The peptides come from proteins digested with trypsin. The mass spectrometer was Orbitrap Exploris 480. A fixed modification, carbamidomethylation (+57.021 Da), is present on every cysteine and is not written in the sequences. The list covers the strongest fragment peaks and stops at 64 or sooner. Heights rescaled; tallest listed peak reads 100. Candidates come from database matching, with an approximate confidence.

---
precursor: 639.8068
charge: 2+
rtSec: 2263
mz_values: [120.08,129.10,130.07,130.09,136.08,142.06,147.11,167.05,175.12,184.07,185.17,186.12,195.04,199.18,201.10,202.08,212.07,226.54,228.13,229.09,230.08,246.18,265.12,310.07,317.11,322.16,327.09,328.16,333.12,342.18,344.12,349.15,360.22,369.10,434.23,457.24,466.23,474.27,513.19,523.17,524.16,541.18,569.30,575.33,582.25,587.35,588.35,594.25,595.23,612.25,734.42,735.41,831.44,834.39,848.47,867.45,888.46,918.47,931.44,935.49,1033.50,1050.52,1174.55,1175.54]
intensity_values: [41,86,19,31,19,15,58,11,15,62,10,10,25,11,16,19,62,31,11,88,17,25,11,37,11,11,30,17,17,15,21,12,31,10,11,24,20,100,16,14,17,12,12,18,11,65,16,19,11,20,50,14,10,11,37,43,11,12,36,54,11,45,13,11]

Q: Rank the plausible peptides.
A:
  NNDSNFINNVK, probability 99%

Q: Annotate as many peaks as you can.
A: 147.11: y(1), 246.18: y(2), 360.22: y(3), 474.27: y(4), 587.35: y(5), 734.42: y(6), 848.47: y(7), 935.49: y(8), 1050.52: y(9), 229.09: b(2), 344.12: b(3), 129.10: y(1)-H2O, 130.09: y(1)-NH3, 457.24: y(4)-NH3, 831.44: y(7)-NH3, 918.47: y(8)-NH3, 1033.50: y(9)-NH3, 212.07: b(2)-NH3, 327.09: b(3)-NH3, 201.10: a(2), 184.07: internal SN-H2O, 202.08: internal SN, 228.13: internal IN, 230.08: internal ND, 317.11: internal NDS, 328.16: internal NNV, 342.18: internal INN, 349.15: internal SNF, 120.08: F immonium

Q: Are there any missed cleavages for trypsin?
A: Missed sites: 0.

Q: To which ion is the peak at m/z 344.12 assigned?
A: m/z 344.12 is assigned as b(3), that is, the first 3 residues (NND), charge 1+.

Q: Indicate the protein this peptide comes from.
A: Diguanylate cyclase (GGDEF) domain-containing protein (Ferpe_1773, H9UE83), residues 69 to 79.

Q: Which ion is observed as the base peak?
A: The identity of the m/z 474.27 peak is y(4): the last 4 residues (NNVK), charge 1+.